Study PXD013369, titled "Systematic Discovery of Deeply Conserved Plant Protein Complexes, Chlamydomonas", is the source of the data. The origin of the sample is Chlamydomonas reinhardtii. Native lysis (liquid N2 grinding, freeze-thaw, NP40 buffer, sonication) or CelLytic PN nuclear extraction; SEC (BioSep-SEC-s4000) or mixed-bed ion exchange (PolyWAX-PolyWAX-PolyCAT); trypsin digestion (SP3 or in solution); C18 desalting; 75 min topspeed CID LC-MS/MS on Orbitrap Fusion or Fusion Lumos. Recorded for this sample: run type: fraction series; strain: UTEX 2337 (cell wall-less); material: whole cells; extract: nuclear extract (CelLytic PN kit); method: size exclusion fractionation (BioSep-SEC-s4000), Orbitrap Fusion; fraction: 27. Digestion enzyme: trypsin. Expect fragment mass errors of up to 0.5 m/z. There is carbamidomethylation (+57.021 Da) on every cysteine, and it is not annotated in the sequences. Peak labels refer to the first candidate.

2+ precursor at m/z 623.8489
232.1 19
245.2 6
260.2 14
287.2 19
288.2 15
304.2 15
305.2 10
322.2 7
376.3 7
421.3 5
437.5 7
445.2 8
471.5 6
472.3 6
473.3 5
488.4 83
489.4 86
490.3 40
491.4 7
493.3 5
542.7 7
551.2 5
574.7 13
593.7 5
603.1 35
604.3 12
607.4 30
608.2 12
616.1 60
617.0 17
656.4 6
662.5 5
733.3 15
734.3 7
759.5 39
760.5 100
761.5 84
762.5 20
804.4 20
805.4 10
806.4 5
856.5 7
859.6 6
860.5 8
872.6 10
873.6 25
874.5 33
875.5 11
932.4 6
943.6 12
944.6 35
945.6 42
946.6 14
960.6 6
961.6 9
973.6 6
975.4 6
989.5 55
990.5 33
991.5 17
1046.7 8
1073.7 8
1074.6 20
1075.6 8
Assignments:
287.2	b2-NH3
288.2	y2
304.2	b2
488.4	y4
656.4	y6-H2O
759.5	b7
872.6	y8
943.6	y9
Assignment: FRAPTADVTLR
Probability: 0.95
Calculated monoisotopic mass: 1245.6830 Da; Matched intensity: 16%; Backbone bonds with an ion: 4 of 10; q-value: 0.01; Precursor neutral mass: 1245.683 Da